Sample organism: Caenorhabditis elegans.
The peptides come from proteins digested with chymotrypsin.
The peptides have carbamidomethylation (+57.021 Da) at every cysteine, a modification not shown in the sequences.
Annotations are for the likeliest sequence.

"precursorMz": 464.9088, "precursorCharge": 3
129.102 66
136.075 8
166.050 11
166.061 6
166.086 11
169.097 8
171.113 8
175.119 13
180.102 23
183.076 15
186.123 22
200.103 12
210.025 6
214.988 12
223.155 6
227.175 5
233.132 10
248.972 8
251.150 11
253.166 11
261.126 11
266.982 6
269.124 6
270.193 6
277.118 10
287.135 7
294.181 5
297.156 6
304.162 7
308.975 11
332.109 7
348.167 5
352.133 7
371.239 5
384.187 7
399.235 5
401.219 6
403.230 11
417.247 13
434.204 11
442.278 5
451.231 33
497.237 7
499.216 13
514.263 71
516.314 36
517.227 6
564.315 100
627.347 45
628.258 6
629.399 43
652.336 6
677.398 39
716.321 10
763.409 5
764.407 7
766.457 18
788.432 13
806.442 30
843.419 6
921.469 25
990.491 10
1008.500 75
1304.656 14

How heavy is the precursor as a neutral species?
1391.705 Da, i.e. (m/z − 1.00728) × 3.

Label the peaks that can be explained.
166.086: y(1), 183.076: b(2)-NH3, 200.103: b(2), 277.118: y(2)-H2O, 332.109: SDE internal, 399.235: LRE internal, 434.204: y(3)-NH3, 451.231: y(3), 564.315: y(4), 652.336: y(11)-H2O^2+, 677.398: y(5), 716.321: b(7), 788.432: y(6)-H2O, 806.442: y(6), 921.469: y(7), 990.491: y(8)-H2O, 1008.500: y(8), 1304.656: y(11)-NH3

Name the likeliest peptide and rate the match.
AQGKSDEILREF (99%)

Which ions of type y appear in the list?
y1, y3, y4, y5, y6, y7 and y8.

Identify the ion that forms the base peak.
The identity of the m/z 564.315 peak is y(4): the last 4 residues (LREF), charge 1+.

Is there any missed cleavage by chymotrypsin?
1, C-terminal to L9.